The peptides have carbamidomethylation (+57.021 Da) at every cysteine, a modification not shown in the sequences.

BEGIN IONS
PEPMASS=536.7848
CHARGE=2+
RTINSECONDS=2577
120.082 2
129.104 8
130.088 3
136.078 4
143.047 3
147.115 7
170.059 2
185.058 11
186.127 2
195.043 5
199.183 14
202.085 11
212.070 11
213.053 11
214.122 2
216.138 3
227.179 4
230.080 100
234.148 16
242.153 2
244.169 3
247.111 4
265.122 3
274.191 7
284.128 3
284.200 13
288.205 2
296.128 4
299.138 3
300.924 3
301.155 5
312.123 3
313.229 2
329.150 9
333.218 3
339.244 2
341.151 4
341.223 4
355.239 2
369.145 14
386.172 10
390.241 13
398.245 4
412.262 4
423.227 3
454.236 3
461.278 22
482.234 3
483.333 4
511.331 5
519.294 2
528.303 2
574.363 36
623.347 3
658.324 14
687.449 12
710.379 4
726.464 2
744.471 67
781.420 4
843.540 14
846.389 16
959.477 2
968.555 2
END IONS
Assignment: IIGMPGDDVR 0.90
Error: +15.6 ppm
Matched intensity: 12%
Backbone bonds with an ion: 5 of 9
Identified fragments:
274.191 → y2+
658.324 → y6+
846.389 → y8+
959.477 → y9+
227.179 → b2+
284.200 → b3+
199.183 → a2+
Looks chimeric with: DNVGIIAGVSK, 2+, precursor 536.81. Ions: y1+ 147.115, b2+ 230.080, y2+ 234.148, b3+ 329.150, y3+ 333.218, b4+ 386.172, y4+ 390.241, y5+ 461.278, y6+ 574.363, y7+ 687.449, y8+ 744.471, y9+ 843.540

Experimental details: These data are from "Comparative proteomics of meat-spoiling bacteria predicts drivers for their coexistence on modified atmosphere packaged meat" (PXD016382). Recorded for this sample: material: bacterial cells; medium: meat simulation medium; time: exponential growth phase. Proteolytic enzyme: trypsin. These are HCD spectra acquired on Q Exactive HF-X.